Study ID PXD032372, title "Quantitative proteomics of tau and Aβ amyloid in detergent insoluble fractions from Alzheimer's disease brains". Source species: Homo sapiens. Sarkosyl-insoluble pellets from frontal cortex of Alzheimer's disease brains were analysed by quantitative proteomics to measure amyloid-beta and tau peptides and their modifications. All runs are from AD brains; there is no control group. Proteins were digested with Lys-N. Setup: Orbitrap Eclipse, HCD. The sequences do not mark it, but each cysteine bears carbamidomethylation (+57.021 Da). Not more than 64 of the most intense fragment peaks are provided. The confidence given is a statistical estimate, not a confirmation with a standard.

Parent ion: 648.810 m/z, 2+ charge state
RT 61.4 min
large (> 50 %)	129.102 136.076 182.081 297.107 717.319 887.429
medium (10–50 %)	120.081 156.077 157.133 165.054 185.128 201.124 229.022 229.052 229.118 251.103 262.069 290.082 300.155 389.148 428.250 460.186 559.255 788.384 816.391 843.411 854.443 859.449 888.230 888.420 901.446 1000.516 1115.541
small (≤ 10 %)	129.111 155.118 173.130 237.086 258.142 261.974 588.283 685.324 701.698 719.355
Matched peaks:
m/z 136.08: Imm-Y
m/z 157.13: AL-28 internal
m/z 182.08: y1
m/z 185.13: AL internal
m/z 201.12: EV-28 internal
m/z 229.12: EV internal
m/z 258.14: b2
m/z 290.08: CE internal
m/z 297.11: y2
m/z 300.16: EAV internal
m/z 389.15: VCE internal
m/z 428.25: b4
m/z 460.19: EAVC internal
m/z 588.28: b5
m/z 717.32: b6
m/z 816.39: b7
m/z 887.43: b8
m/z 1000.52: b9
m/z 1115.54: b10
Possible identities:
#1 KEAVCEVALDY | 99%
Mods: only the fixed ones | Chemical formula: C56H89N13O20S | Theoretical neutral mass: 1295.6068 Da | Share of listed intensity explained: 56% | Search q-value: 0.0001 | Organism: Homo sapiens | Neutral mass: 1295.605 Da